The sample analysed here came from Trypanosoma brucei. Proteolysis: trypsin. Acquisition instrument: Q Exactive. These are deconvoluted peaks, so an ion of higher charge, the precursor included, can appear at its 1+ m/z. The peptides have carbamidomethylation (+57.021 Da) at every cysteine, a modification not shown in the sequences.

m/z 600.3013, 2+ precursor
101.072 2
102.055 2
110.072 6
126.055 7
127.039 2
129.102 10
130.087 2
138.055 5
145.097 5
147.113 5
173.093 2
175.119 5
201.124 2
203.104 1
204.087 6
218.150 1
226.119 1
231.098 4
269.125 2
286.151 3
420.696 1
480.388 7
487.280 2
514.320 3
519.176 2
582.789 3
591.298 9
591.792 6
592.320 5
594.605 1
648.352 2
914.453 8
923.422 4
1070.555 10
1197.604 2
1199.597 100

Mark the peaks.
175.119: y1; 648.352: y5; 914.453: y7; 1070.555: y8; 286.151: b2; 269.125: b2-NH3; 102.055: a1; 591.298: precursor-H2O²⁺; 591.792: precursor-NH3²⁺; 1199.597: precursor; 101.072: imm. Q; 110.072: imm. H

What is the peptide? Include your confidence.
ERHETMQLR
Reliability: 0.99
Competing matches: none

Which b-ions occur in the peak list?
b2.

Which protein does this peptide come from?
Kinesin-like protein (Tb10.61.1750, Q388B7), residues 314 to 322.

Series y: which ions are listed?
y1, y5, y7 and y8.

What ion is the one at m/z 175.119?
m/z 175.119, ion y1, the last residue (R), charge 1+.